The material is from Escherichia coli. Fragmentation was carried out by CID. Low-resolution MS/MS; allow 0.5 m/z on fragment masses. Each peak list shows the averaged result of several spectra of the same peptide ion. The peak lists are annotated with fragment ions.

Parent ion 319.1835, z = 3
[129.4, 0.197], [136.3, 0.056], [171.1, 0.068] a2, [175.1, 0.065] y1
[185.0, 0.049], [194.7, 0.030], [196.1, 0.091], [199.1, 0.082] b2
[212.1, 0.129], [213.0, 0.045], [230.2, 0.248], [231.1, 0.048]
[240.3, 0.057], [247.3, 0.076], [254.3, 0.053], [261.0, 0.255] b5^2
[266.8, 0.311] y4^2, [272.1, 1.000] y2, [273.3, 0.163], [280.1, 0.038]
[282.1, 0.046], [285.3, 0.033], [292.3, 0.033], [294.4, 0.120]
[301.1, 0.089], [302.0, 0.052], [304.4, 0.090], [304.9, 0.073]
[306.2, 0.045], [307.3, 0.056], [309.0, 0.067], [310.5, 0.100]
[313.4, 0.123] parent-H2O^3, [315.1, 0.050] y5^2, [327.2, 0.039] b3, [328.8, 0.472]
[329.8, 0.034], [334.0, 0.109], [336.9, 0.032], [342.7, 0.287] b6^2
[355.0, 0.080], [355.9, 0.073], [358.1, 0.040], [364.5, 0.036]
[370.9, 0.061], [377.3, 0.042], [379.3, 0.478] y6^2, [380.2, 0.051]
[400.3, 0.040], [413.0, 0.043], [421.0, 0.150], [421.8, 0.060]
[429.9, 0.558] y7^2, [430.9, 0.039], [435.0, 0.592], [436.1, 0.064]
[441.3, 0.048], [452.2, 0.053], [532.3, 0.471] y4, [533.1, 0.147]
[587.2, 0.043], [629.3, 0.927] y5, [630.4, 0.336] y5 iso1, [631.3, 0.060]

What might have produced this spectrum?
  PTKPPYPR [99%]

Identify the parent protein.
Uncharacterized protein YaiA (yaiA, P0AAN5), residues 2 to 9.

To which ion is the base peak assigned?
That's y2 at m/z 272.1, in other words the last 2 residues (PR), charge 1+.

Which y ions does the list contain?
y1, y2, y4, y5, y6 and y7.

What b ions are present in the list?
b2, b3, b5 and b6.